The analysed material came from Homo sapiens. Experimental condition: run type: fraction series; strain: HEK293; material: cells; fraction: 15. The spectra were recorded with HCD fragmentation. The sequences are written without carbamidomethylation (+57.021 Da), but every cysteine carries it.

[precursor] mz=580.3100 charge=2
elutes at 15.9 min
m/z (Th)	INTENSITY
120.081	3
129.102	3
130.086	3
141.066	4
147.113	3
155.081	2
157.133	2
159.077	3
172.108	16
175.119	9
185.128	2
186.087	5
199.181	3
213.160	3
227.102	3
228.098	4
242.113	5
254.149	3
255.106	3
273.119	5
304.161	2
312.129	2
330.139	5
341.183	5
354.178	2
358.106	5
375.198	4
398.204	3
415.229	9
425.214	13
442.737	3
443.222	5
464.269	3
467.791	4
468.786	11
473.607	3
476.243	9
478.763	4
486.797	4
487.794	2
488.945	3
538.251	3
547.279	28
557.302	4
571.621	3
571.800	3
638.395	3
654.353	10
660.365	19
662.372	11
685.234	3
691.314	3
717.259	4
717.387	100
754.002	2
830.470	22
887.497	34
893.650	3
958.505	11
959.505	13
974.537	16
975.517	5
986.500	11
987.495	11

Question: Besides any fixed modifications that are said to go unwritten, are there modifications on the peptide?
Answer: Negative.

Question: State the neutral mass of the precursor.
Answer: 1158.605 Da, calculated as (m/z − 1.00728) × 2.

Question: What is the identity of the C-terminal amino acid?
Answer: Arginine, symbol R.

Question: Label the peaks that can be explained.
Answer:
y1	175.119
y2	304.161
y3	375.198
y4	476.243
y5	547.279
y6	660.365
y7	717.387
y8	830.470
y9	887.497
y10	974.537
b3	186.087
b4	273.119
b5	330.139
b6	443.222
y10-H2O++	478.763
b4-H2O	255.106
b5-H2O	312.129
b6-H2O	425.214
a6	415.229
p-NH3++	571.800
AS-H2O internal	141.066
LA-CO internal	157.133
AS internal	159.077
LA internal	185.128

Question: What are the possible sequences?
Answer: GGASGLGLATAER
Estimated confidence: 99%
Close rivals: none in contention

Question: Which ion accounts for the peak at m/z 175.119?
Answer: The peak at m/z 175.119 belongs to y1, i.e. the last residue (R), charge 1+.